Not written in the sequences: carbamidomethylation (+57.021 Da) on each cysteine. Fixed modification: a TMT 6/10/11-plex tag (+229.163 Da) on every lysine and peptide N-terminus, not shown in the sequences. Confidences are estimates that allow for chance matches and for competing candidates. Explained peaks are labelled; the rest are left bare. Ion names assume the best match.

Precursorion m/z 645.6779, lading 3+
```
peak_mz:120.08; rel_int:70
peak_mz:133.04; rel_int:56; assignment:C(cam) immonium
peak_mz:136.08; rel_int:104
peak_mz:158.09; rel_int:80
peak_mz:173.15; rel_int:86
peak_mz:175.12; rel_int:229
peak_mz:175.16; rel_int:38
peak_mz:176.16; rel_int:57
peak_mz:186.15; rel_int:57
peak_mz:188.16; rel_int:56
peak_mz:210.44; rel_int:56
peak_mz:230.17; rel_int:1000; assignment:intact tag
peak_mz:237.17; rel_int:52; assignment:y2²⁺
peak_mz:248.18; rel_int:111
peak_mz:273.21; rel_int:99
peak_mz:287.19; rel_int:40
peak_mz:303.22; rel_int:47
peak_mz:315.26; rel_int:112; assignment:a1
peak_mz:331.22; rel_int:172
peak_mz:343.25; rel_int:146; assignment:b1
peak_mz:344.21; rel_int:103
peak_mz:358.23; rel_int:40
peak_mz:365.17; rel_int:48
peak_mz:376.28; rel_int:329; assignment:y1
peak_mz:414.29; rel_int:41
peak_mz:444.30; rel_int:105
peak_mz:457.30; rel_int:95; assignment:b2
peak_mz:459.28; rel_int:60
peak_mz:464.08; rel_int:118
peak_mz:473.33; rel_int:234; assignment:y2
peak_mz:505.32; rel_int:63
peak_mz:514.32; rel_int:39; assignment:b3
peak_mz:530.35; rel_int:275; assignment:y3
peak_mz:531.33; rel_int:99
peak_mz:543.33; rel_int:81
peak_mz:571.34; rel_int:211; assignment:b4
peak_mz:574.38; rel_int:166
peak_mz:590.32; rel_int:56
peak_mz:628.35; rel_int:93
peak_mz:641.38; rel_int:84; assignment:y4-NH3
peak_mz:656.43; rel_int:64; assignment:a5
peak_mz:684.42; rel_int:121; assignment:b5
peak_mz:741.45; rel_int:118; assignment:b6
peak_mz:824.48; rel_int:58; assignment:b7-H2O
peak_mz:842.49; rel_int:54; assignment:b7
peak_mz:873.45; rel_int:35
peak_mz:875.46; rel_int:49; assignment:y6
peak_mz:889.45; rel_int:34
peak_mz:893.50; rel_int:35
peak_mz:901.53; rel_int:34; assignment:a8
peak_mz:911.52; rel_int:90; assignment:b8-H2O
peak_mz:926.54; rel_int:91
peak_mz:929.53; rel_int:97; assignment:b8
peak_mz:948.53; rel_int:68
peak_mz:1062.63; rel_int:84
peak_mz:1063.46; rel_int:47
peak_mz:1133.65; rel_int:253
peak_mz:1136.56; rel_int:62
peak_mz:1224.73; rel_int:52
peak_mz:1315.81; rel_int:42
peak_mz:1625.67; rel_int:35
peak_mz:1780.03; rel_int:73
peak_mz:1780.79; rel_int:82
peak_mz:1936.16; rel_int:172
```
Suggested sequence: LNGGLGTSMGCQGPK
Estimated confidence: confident, 99%
Modifications: only the fixed ones | Formula: C75[13C]8H141N21[15N]2O25S2 | Monoisotopic mass: 1934.0119 Da | Precursor error: -0.0 ppm | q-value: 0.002

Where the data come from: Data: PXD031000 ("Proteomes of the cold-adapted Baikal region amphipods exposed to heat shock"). Peptides were generated by digestion with trypsin. Acquisition instrument: Q Exactive. Fragment m/z values are singly charged equivalents where a charge could be assigned, and as recorded otherwise.